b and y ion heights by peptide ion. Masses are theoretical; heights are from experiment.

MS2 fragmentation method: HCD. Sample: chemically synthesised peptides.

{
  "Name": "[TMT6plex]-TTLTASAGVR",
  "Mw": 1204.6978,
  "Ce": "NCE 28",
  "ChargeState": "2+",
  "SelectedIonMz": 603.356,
  "peakList": [[175.119, 100, "y1"], [875.495, 68, "y9"], [331.218, 65, "b1"], [932.525, 56, "b8"], [661.363, 38, "y7"], [1031.593, 36, "b9"], [432.266, 27, "b2"], [545.350, 25, "b3"], [717.434, 22, "b5"], [774.447, 21, "y8"], [646.397, 19, "b4"], [804.466, 19, "b6"], [489.278, 11, "y5"]]
}

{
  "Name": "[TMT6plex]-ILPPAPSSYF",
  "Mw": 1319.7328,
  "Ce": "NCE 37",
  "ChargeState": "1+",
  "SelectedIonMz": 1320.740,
  "peakList": [[343.254, 100, "b1"], [456.338, 83, "b2"], [865.409, 54, "y8"], [600.266, 31, "y5"], [553.391, 10, "b3"], [768.356, 8, "y7"], [721.481, 6, "b5"], [329.150, 4, "y2"], [671.304, 4, "y6"], [416.182, 2, "y3"], [503.214, 1, "y4"]]
}

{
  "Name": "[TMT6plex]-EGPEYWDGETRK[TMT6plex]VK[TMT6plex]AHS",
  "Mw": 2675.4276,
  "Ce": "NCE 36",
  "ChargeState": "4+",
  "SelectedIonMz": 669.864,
  "peakList": [[524.319, 100, "y10+++"], [642.330, 30, "b4"], [1106.499, 24, "b7"], [462.298, 22, "y8+++"], [805.393, 17, "b5"], [773.415, 14, "y16+++"], [416.234, 12, "b2"], [359.213, 11, "b1"], [785.975, 11, "y10++"], [843.489, 11, "y11++"], [679.042, 10, "y13+++"], [624.688, 5, "y12+++"], [754.407, 5, "y15+++"], [936.528, 5, "y12++"], [243.109, 4, "y2"], [564.369, 3, "y6++"], [671.404, 3, "y4"], [692.943, 3, "y8++"], [1292.563, 3, "b9"], [562.661, 2, "y11+++"], [812.116, 2, "b15+++"], [1018.060, 2, "y13++"], [1159.618, 2, "y16++"]]
}

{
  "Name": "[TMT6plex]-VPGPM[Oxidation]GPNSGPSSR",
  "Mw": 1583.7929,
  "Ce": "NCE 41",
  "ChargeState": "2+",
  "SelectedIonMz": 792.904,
  "peakList": [[329.239, 100, "b1"], [858.406, 44, "y9"], [503.257, 26, "y5"], [801.385, 21, "y8"], [175.119, 14, "y1"], [590.289, 13, "y6"], [446.236, 10, "y4"], [483.313, 9, "b3"], [262.151, 5, "y2"], [551.751, 5, "y11++"], [1256.569, 5, "y13"], [628.788, 4, "y13++"], [704.332, 4, "y7"], [401.196, 3, "y8++"], [426.291, 3, "b2"], [429.707, 3, "y9++"], [1005.442, 3, "y10"], [580.262, 1, "y12++"], [1159.516, 1, "y12"]]
}

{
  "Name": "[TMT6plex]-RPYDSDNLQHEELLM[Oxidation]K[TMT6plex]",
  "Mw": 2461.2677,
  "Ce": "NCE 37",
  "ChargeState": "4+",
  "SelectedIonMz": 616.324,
  "peakList": [[659.833, 100, "b9++"], [571.939, 52, "b12+++"], [539.262, 51, "b7++"], [376.276, 41, "y1"], [528.925, 38, "b11+++"], [595.804, 35, "b8++"], [381.211, 27, "b4++"], [482.240, 26, "b6++"], [485.911, 23, "b10+++"], [523.311, 23, "y2"], [636.395, 18, "y3"], [609.634, 11, "b13+++"], [728.363, 8, "b10++"], [749.479, 7, "y4"], [878.522, 7, "y5"], [1077.516, 7, "b7"], [1190.600, 6, "b8"], [857.405, 5, "b12++"], [1318.659, 5, "b9"], [572.815, 4, "y7++"], [761.414, 4, "b4"], [792.884, 4, "b11++"], [963.473, 4, "b6"], [1007.564, 4, "y6"], [386.271, 3, "b1"], [193.639, 2, "b1++"], [318.701, 2, "y3++"], [382.213, 2, "y7+++"], [424.727, 2, "b5++"], [647.329, 2, "b14+++"], [848.446, 2, "b5"], [913.947, 2, "b13++"], [262.159, 1, "y2++"]]
}

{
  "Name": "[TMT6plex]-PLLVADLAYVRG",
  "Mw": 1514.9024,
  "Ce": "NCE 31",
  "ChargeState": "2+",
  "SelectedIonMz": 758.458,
  "peakList": [[678.393, 100, "y6"], [838.524, 88, "b6"], [553.391, 41, "b3"], [440.307, 32, "b2"], [720.942, 31, "b11++"], [963.526, 29, "y9"], [652.460, 24, "b4"], [864.457, 24, "y8"], [1022.645, 21, "b8"], [1076.610, 21, "y10"], [1185.708, 9, "b9"], [793.420, 7, "y7"], [951.608, 7, "b7"], [1189.694, 7, "y11"], [565.309, 6, "y5"], [331.209, 5, "y3"], [494.272, 4, "y4"], [723.497, 4, "b5"], [1284.776, 3, "b10"]]
}

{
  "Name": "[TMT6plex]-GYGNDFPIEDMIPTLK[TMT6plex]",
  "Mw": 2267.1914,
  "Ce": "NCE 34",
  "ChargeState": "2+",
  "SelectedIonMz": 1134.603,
  "peakList": [[687.460, 100, "y4"], [736.346, 67, "b5"], [376.276, 42, "y1"], [883.415, 30, "b6"], [931.585, 13, "y6"], [450.255, 12, "b2"], [489.360, 11, "y2"], [1337.621, 11, "b10"], [1581.746, 9, "b12"], [621.319, 7, "b4"], [287.192, 6, "b1"], [1385.791, 6, "y10"], [1468.662, 6, "b11"], [507.276, 5, "b3"], [800.544, 5, "y5"], [1046.612, 5, "y7"], [1093.552, 5, "b8"], [1222.594, 4, "b9"], [980.468, 3, "b7"], [1532.860, 3, "y11"]]
}

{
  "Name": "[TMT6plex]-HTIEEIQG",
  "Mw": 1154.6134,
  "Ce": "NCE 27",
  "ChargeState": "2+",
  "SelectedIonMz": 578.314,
  "peakList": [[420.227, 100, "b5++"], [839.446, 55, "b5"], [952.530, 50, "b6"], [476.769, 36, "b6++"], [204.098, 32, "y2"], [540.798, 30, "b7++"], [710.403, 10, "b4"], [581.361, 9, "b3"], [355.705, 7, "b4++"], [317.182, 6, "y3"], [468.277, 4, "b2"], [367.229, 2, "b1"]]
}

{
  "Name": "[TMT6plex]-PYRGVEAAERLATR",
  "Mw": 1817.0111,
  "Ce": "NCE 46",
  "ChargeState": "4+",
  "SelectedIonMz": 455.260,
  "peakList": [[175.119, 100, "y1"], [466.264, 53, "b6++"], [460.288, 40, "y4"], [347.204, 37, "y3"], [444.257, 27, "y8++"], [501.782, 18, "b7++"], [276.167, 16, "y2"], [490.286, 16, "b2"], [586.823, 15, "y11++"], [308.698, 14, "y5++"], [508.778, 13, "y9++"], [537.301, 12, "b8++"], [601.822, 10, "b9++"], [401.742, 9, "b5++"], [453.584, 8, "b10+++"], [323.697, 7, "b3++"], [408.738, 6, "y7++"], [491.279, 6, "b11+++"], [352.208, 5, "b4++"], [558.312, 4, "y10++"], [327.223, 3, "b1"], [703.409, 3, "b4"], [931.520, 3, "b6"], [746.405, 2, "y13++"]]
}

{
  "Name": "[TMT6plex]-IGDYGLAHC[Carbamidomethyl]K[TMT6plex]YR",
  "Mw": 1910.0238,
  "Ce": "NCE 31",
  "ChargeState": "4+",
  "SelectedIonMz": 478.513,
  "peakList": [[532.287, 100, "y6++"], [515.303, 94, "b3"], [617.340, 72, "y8++"], [496.768, 66, "y5++"], [735.387, 65, "b5"], [588.829, 33, "y7++"], [428.239, 28, "y4++"], [331.515, 18, "y5+++"], [355.194, 14, "y6+++"], [848.472, 13, "b6"], [411.896, 12, "y8+++"], [466.250, 12, "y9+++"], [678.366, 10, "b4"], [392.888, 9, "y7+++"], [400.276, 8, "b2"], [175.119, 7, "y1"], [919.509, 7, "b7"], [343.254, 4, "b1"], [698.872, 4, "y9++"], [348.224, 3, "y3++"], [784.896, 3, "y11++"], [579.645, 2, "b11+++"], [855.471, 2, "y4"], [338.182, 1, "y2"], [525.290, 1, "b10+++"]]
}

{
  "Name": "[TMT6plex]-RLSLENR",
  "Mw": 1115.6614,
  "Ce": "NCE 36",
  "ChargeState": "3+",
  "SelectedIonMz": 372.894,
  "peakList": [[175.119, 100, "y1"], [418.204, 63, "y3"], [289.162, 60, "y2"], [193.639, 30, "b1++"], [414.761, 30, "b5++"], [531.289, 28, "y4"], [618.321, 27, "y5"], [293.697, 20, "b3++"], [731.405, 20, "y6"], [471.782, 17, "b6++"], [350.239, 10, "b4++"], [250.181, 6, "b2++"], [386.271, 6, "b1"], [586.387, 4, "b3"], [699.471, 4, "b4"]]
}

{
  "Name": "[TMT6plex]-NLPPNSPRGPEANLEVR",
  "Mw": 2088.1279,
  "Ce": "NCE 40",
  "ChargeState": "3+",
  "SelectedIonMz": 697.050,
  "peakList": [[457.297, 100, "b2"], [344.213, 92, "b1"], [274.187, 73, "y2"], [175.119, 70, "y1"], [787.418, 39, "b13++"], [984.511, 39, "y9"], [816.926, 36, "y15++"], [701.394, 21, "y6"], [927.489, 17, "y8"], [694.878, 16, "b11++"], [730.396, 16, "b12++"], [908.481, 15, "b15++"], [873.468, 12, "y16++"], [765.446, 11, "b5"], [852.478, 10, "b6"], [768.400, 9, "y14++"], [958.015, 9, "b16++"], [553.319, 8, "b8++"], [619.336, 8, "y11++"], [554.350, 7, "b3"], [630.357, 7, "y5"], [843.960, 7, "b14++"], [516.314, 5, "y4"], [403.230, 3, "y3"], [662.852, 3, "y12++"], [464.248, 2, "y8++"]]
}

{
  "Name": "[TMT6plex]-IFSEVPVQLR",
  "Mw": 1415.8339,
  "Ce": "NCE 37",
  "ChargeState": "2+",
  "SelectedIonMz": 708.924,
  "peakList": [[343.254, 100, "b1"], [706.397, 93, "b4"], [175.119, 80, "y1"], [805.466, 80, "b5"], [711.451, 40, "y6"], [612.383, 33, "y5"], [1074.594, 33, "y9"], [490.323, 27, "b2"], [927.526, 27, "y8"], [577.355, 20, "b3"], [288.203, 13, "y2"], [1001.587, 13, "b7"], [840.494, 7, "y7"], [1242.729, 7, "b9"]]
}